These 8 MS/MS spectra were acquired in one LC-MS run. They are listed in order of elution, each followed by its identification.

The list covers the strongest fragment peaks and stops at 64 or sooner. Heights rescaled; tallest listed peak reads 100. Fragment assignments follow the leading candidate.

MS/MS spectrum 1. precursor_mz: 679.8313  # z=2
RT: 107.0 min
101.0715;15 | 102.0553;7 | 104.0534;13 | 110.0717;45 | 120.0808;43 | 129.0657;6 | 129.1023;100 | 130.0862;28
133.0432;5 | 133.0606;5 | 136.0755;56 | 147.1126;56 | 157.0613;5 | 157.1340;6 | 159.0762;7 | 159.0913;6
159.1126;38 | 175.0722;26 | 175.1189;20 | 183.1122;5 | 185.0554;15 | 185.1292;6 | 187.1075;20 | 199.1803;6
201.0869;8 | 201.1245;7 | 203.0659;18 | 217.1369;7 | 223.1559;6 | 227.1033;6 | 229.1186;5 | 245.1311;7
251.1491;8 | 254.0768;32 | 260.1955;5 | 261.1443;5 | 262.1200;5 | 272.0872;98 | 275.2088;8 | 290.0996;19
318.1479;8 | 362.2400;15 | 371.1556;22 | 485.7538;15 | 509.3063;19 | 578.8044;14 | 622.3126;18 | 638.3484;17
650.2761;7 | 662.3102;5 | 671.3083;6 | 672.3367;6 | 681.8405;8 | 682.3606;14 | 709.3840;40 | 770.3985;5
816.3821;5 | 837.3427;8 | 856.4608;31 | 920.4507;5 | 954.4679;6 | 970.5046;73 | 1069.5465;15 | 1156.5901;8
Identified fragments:
147.1126: y1 +K
275.2088: y2 +K
362.2400: y3 +S
509.3063: y4 +F
638.3484: y5 +E
709.3840: y6 +A
856.4608: y7 +F
970.5046: y8 +N
485.7538: y8++
1069.5465: y9 +V
1156.5901: y10 +S
578.8044: y10++
622.3126: y11++ +S
203.0659: b2 +DS
290.0996: b3 +S
650.2761: b6 +VNF
129.1023: y1-H2O
130.0862: y1-NH3
185.0554: b2-H2O
272.0872: b3-H2O
371.1556: b4-H2O
175.0722: a2
671.3083: precursor-NH3++
159.1126: int SV-CO
187.1075: int SV
201.0869: int AE
262.1200: int NF
102.0553: immonium E
120.0808: immonium F
Best candidate: DSSVNFAEFSKK
Est. probability: 99%
Alternative assignments: -
Chemical formula: C60H91N15O21

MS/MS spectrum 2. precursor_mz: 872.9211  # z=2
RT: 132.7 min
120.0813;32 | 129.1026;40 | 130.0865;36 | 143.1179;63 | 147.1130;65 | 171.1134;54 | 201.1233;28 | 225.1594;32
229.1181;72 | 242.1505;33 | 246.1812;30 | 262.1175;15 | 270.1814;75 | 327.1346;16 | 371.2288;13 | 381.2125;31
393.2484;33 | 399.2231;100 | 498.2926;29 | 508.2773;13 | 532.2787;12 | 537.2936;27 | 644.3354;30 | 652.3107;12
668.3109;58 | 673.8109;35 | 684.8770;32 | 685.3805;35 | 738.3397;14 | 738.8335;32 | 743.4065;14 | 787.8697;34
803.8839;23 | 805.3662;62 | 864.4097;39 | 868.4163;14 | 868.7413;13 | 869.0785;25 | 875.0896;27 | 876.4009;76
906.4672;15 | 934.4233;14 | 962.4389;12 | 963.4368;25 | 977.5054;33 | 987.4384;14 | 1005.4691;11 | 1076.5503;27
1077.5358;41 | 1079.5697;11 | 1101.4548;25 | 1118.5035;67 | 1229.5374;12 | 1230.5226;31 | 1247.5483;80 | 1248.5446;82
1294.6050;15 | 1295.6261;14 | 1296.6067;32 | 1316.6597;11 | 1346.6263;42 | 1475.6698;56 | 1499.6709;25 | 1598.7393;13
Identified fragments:
147.1130: y1 +K
246.1812: y2 +V
393.2484: y3 +F
508.2773: y4 +D
668.3109: y5 +C(cam)
805.3662: y6 +H
876.4009: y7 +A
1118.5035: y9 +NQ
1247.5483: y10 +E
1346.6263: y11 +V
673.8109: y11++
1475.6698: y12 +E
738.3397: y12++
787.8697: y13++ +V
171.1134: b2 +GI
270.1814: b3 +V
399.2231: b4 +E
498.2926: b5 +V
1077.5358: b10
1499.6709: b13 +C(cam)DF
1598.7393: b14 +V
129.1026: y1-H2O
130.0865: y1-NH3
987.4384: y8-NH3
1229.5374: y10-H2O
1230.5226: y10-NH3
381.2125: b4-H2O
143.1179: a2
371.2288: a4
864.4097: precursor-NH3++
201.1233: int VE-CO
229.1181: int VE
120.0813: immonium F
1248.5446: y10 isotope
Best candidate: GIVEVENQAHC(cam)DFVK
Est. probability: 99%
Alternative assignments: -
Chemical formula: C75H117N21O25S

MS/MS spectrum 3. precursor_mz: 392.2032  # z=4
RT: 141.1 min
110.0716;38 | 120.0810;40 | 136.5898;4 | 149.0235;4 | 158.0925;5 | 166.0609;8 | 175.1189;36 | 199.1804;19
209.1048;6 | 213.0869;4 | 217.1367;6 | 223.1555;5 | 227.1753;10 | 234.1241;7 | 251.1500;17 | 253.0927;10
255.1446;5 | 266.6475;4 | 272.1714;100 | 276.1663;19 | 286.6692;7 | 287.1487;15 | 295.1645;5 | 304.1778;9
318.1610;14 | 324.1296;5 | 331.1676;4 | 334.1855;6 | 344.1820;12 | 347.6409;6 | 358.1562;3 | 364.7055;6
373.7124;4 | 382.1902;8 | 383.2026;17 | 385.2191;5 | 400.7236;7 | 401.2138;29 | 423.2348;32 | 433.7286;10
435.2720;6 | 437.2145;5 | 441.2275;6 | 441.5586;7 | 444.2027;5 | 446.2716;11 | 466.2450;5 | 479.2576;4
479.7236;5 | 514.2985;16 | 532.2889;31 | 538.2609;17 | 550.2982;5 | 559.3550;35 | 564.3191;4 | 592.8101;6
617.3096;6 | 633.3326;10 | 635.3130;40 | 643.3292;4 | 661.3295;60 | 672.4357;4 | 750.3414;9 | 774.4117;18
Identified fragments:
175.1189: y1 +R
276.1663: y2 +T
423.2348: y3 +F
538.2609: y4 +D
635.3130: y5 +P
318.1610: y5++
750.3414: y6 +D
444.2027: y7++ +H
479.7236: y8++ +A
592.8101: y10++ +LL
661.3295: y11++ +H
441.2275: y11+++
382.1902: b3 +MIH
466.2450: b8++
158.0925: y1-NH3
617.3096: y5-H2O
217.1367: a2
199.1804: int LL-CO
209.1048: int AH
213.0869: int DP
223.1555: int IH-CO
227.1753: int LL
251.1500: int IH
253.0927: int HD
324.1296: int AHD
435.2720: int HLLA
437.2145: int LAHD
110.0716: immonium H
120.0810: immonium F
441.5586: y11+++ isotope
Best candidate: MIHLLAHDPDFTR
Est. probability: 99%
Alternative assignments: -
Chemical formula: C70H108N20O19S

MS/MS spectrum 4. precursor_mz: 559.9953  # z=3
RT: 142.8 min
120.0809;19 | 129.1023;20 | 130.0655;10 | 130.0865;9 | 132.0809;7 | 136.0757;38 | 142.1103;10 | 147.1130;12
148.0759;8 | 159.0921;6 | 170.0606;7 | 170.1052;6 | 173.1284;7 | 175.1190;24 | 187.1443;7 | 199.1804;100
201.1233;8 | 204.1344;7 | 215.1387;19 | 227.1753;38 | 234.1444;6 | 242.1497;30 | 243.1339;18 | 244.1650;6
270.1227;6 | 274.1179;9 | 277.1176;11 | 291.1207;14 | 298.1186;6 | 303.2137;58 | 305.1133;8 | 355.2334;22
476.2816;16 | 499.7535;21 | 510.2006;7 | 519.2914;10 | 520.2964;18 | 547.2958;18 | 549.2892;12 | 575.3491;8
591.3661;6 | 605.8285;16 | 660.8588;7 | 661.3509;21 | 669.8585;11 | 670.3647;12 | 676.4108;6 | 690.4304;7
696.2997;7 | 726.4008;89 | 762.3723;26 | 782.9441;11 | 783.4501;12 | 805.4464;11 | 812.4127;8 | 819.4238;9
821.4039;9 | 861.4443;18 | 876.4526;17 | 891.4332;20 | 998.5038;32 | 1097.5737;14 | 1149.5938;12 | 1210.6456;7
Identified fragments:
175.1190: y1 +R
303.2137: y2 +K
762.3723: y6
861.4443: y7 +V
998.5038: y8 +H
499.7535: y8++
1097.5737: y9 +V
549.2892: y9++
1210.6456: y10 +L
605.8285: y10++
669.8585: y11++ +Q
726.4008: y12++ +L
782.9441: y13++ +I
227.1753: b2 +LI
660.8588: y11-H2O++
661.3509: y11-NH3++
199.1804: a2
242.1497: int LQ
355.2334: int ILQ
670.3647: y11++ isotope
783.4501: y13++ isotope
Best candidate: LILQLVHVSQEDKR
Est. probability: 99%
Alternative assignments: -
Chemical formula: C74H128N22O22

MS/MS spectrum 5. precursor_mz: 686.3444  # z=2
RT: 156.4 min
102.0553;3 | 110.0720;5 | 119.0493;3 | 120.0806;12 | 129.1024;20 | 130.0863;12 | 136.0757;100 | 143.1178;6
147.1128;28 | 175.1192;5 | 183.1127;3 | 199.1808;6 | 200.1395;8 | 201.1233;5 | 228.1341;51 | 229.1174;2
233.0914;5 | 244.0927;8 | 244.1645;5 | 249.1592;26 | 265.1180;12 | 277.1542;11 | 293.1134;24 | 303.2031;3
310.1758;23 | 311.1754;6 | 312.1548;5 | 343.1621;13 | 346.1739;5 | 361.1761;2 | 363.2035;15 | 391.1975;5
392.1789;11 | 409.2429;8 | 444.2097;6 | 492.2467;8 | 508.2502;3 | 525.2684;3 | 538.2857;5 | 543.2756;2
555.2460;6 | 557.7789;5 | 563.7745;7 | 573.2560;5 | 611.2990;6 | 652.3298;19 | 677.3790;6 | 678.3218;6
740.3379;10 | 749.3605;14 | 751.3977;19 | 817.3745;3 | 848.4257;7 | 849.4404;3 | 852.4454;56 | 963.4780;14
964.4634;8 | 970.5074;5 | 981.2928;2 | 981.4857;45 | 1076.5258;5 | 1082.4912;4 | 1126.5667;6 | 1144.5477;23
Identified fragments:
147.1128: y1 +K
310.1758: y2 +Y
409.2429: y3 +V
538.2857: y4 +E
652.3298: y5 +N
751.3977: y6 +V
852.4454: y7 +T
981.4857: y8 +E
1144.5477: y9 +Y
228.1341: b3 +GGL
391.1975: b4 +Y
129.1024: y1-H2O
130.0863: y1-NH3
963.4780: y8-H2O
964.4634: y8-NH3
563.7745: y9-H2O++
817.3745: b8-NH3
200.1395: a3
363.2035: a4
183.1127: int TV-H2O
201.1233: int TV
229.1174: int EV
244.0927: int NE
249.1592: int LY-CO
265.1180: int YE-CO
277.1542: int LY
293.1134: int YE
343.1621: int VNE
392.1789: int EVY
444.2097: int ETVN
102.0553: immonium E
136.0757: immonium Y
Best candidate: GGLYETVNEVYK
Est. probability: 99%
Alternative assignments: -
Chemical formula: C62H94N14O21

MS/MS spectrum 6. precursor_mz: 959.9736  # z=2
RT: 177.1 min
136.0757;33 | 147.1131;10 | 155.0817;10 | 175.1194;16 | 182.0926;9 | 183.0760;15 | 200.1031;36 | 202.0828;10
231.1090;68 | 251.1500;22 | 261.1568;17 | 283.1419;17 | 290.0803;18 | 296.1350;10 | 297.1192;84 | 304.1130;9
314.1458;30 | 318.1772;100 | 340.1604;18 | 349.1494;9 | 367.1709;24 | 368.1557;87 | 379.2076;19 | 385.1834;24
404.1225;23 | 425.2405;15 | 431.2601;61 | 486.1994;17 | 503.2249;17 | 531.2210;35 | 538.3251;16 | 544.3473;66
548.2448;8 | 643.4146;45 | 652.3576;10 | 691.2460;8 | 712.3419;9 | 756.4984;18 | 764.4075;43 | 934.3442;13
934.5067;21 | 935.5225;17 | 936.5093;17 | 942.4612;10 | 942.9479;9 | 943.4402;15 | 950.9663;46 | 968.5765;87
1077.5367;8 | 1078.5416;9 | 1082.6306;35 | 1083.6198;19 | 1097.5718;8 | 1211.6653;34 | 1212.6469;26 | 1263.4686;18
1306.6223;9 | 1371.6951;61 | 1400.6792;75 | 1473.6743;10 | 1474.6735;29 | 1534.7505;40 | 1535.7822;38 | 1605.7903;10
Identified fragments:
147.1131: y1 +K
261.1568: y2 +N
318.1772: y3 +G
431.2601: y4 +I
544.3473: y5 +L
643.4146: y6 +V
756.4984: y7 +I
968.5765: y9 +PD
1082.6306: y10 +N
1211.6653: y11 +E
1371.6951: y12 +C(cam)
1534.7505: y13 +Y
1605.7903: y14 +A
200.1031: b2 +QA
314.1458: b3 +N
385.1834: b4 +A
548.2448: b5 +Y
182.0926: b2-H2O
183.0760: b2-NH3
296.1350: b3-H2O
297.1192: b3-NH3
367.1709: b4-H2O
368.1557: b4-NH3
531.2210: b5-NH3
691.2460: b6-NH3
934.3442: b8-NH3
950.9663: precursor-H2O++
290.0803: int C(cam)E
349.1494: int NAY
404.1225: int C(cam)EN
425.2405: int PDIV
538.3251: int PDIVL
136.0757: immonium Y
Best candidate: QANAYC(cam)ENPDIVLIGNK
Est. probability: 99%
Alternative assignments: -
Chemical formula: C82H131N23O28S

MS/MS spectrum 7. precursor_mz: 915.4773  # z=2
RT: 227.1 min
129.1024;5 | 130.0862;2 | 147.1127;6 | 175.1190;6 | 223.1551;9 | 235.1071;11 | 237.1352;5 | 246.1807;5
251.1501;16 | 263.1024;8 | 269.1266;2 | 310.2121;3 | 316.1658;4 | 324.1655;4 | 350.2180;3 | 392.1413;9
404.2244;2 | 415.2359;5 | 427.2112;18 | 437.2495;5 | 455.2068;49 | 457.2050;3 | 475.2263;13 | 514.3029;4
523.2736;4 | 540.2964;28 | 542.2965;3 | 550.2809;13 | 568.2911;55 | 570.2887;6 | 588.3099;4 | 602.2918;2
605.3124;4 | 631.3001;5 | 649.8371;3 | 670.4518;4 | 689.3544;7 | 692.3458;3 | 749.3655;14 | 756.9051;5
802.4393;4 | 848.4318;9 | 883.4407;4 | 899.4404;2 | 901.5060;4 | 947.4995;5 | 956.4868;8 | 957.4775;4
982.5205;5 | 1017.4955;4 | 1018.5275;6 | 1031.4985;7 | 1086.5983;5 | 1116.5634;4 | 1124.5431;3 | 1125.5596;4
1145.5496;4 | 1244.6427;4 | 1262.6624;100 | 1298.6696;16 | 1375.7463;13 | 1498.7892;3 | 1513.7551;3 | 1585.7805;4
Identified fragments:
147.1127: y1 +K
246.1807: y2 +V
605.3124: y5 +TEE
692.3458: y6 +S
749.3655: y7 +G
848.4318: y8 +V
947.4995: y9 +V
1262.6624: y12 +PFA
1375.7463: y13 +L
756.9051: y14++ +H
455.2068: b4
568.2911: b5 +L
883.4407: b8 +PFA
982.5205: b9 +V
129.1024: y1-H2O
130.0862: y1-NH3
1244.6427: y12-H2O
550.2809: b5-H2O
427.2112: a4
540.2964: a5
223.1551: int HL-CO
237.1352: int VH
251.1501: int HL
316.1658: int PFA
324.1655: int SVH
350.2180: int VHL
415.2359: int PFAV
437.2495: int SVHL
514.3029: int PFAVV
Best candidate: MSVHLPFAVVGSTEEVK
Est. probability: 99%
Alternative assignments: -
Chemical formula: C82H132N20O25S

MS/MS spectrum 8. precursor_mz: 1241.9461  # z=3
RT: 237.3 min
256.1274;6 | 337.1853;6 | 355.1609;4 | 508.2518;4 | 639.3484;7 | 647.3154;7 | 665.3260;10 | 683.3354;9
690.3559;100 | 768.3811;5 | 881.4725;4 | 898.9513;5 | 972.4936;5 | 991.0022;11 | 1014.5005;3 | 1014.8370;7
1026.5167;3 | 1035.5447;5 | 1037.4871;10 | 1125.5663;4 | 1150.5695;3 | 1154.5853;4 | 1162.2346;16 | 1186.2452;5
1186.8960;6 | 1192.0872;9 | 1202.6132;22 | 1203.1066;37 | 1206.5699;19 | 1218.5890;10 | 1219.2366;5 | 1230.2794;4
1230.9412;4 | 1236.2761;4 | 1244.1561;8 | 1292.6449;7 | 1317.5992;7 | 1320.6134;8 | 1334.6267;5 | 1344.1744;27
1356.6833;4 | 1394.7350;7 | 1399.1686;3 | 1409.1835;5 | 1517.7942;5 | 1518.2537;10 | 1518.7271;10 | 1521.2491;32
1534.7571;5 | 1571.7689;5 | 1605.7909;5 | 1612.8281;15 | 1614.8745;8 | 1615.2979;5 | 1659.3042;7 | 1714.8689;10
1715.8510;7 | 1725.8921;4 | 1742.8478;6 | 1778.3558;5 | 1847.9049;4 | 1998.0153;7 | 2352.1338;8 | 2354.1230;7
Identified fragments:
690.3559: y6
898.9513: y16++
991.0022: y18++ +PS
1026.5167: y19++ +A
1125.5663: y21++ +PT
1202.6132: y23++ +PG
1344.1744: y25++ +PW
1521.2491: y28++ +PQE
1615.2979: y30++ +ST
1742.8478: y33++ +PAS
1162.2346: y33+++
1778.3558: y34++ +A
337.1853: b4
683.3354: b8
1037.4871: b11 +PQE
1320.6134: b13 +PW
1571.7689: b16 +PGP
665.3260: b8-H2O
2352.1338: b24-NH3
1236.2761: precursor-NH3+++
256.1274: int PAS
355.1609: int PQE
1203.1066: y23++ isotope
Best candidate: APAPASSTPQEPWPGPTAPSPTSRPPWAVDPAFAER
Est. probability: 90%
Alternative assignments: -
Chemical formula: C169H247N45O51

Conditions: Taxon: Homo sapiens. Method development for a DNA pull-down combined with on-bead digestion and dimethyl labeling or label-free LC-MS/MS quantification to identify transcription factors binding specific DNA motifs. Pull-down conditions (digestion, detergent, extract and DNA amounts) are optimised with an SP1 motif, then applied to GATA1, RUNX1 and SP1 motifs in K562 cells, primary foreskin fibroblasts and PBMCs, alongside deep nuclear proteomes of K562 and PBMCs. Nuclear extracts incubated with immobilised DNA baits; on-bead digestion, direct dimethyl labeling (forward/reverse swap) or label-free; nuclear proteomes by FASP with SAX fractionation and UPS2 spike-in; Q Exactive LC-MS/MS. Recorded for this sample: material: peripheral blood mononuclear cell nuclear extract; treatment: none (nuclear proteome); extract: nuclear extract, FASP digest; method: label-free, SAX fractionation; fraction: SAX pH 8. Tandem mass spectra were obtained by HCD.